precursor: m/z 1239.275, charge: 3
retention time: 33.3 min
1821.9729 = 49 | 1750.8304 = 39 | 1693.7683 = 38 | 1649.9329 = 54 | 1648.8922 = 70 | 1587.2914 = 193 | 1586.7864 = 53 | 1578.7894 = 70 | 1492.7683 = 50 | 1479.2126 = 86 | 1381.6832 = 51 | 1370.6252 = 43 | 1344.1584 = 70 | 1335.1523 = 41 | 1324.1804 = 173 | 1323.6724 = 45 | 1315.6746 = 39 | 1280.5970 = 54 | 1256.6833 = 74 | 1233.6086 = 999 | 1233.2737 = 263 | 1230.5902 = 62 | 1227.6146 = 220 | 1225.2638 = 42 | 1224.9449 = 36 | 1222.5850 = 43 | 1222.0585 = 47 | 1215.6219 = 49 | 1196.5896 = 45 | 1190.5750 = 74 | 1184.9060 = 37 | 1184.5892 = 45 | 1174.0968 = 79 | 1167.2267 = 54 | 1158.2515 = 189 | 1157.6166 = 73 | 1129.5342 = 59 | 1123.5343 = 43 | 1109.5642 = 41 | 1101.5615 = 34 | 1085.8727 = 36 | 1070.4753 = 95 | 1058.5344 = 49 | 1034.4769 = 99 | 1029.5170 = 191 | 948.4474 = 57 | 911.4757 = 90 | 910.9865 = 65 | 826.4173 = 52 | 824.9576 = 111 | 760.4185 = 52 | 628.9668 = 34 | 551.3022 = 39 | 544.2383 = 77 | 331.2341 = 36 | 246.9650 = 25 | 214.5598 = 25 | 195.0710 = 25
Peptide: EDGNKPGKEDGNKPGKEDGN(deam)GVHVVKPGDTVNDIAK, 90%
Modifications: deamidation on N20
Molecular formula: C155H251N47O59
Monoisotopic mass: 3714.8085 Da
Backbone bonds with an ion: 12 of 35
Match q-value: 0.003
Protein's organism: Staphylococcus aureus
Observed mass: 3714.803 Da
Assignments: prec-NH3³⁺ = 1233.6086, prec-H2O³⁺ = 1233.2737, y31²⁺ iso1 = 1587.2914, y10 = 1029.5170, y16²⁺ = 824.9576, b20²⁺ = 1034.4769, b10 = 1070.4753, y23²⁺ = 1174.0968, b5 = 544.2383, y12 = 1256.6833, y11 = 1157.6166, b31²⁺ = 1578.7894, y16 = 1648.8922, b26²⁺ = 1344.1584, y18²⁺ = 910.9865, b24²⁺ = 1230.5902, b18²⁺ = 948.4474, y31²⁺ = 1586.7864, y7 = 760.4185, b8 = 826.4173, b24-NH3²⁺ = 1222.0585, y26²⁺ = 1323.6724, b26-H2O²⁺ = 1335.1523, y3 = 331.2341

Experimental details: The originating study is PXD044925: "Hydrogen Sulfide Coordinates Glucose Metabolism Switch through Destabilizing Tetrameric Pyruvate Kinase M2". This sample is of Homo sapiens origin. Sample conditions: strain: MDA-MB-231; material: cell lysate; treatment: sodium hydrosulfide (NaHS); dose: 100 nM for 30 min; extract: anti-PKM2 immunoprecipitation. Proteolysis: trypsin. Precursor fragmentation: HCD.